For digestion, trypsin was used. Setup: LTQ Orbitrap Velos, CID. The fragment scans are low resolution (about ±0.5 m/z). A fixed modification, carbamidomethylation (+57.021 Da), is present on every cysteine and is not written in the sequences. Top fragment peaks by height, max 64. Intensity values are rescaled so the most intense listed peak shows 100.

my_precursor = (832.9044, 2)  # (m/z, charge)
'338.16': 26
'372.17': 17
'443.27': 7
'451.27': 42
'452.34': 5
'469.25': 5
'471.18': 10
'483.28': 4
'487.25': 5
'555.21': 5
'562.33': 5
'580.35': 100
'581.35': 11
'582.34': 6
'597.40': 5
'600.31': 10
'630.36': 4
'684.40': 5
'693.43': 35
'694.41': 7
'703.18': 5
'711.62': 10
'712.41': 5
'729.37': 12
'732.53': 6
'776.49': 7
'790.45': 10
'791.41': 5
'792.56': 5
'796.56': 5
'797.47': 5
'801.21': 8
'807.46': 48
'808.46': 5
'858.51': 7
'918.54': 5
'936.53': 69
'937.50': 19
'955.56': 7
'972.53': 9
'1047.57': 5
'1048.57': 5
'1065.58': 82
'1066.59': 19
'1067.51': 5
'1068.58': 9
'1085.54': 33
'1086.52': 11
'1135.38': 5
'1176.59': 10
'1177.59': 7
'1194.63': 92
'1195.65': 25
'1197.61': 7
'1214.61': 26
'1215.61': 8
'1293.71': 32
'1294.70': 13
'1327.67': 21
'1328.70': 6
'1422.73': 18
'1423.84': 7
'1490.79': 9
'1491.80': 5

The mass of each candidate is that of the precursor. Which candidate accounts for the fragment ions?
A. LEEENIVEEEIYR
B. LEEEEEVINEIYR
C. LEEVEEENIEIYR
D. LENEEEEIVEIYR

C: LEEVEEENIEIYR.

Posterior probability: 0.99
What each peak is: y2 at 338.16, b3 at 372.17, a4 at 443.27, y3 at 451.27, y3 13C at 452.34, b4 at 471.18, y4-H2O at 562.33, y4 at 580.35, y4 13C at 581.35, b5 at 600.31, y5 at 693.43, y5 13C at 694.41, b6 at 729.37, y12++ at 776.49, y6-NH3 at 790.45, y6-NH3 13C at 791.41, y6 at 807.46, y6 13C at 808.46, b7 at 858.51, y7-H2O at 918.54, y7 at 936.53, y7 13C at 937.50, b8-NH3 at 955.56, b8 at 972.53, y8-H2O at 1047.57, y8 at 1065.58, y8 13C at 1066.59, b9-NH3 at 1068.58, b9 at 1085.54, b9 13C at 1086.52, y9-H2O at 1176.59, y9 at 1194.63, y9 13C at 1195.65, b10-NH3 at 1197.61, b10 at 1214.61, b10 13C at 1215.61, y10 at 1293.71, y10 13C at 1294.70, b11 at 1327.67, b11 13C at 1328.70, y11 at 1422.73, y11 13C at 1423.84, b12 at 1490.79, b12 13C at 1491.80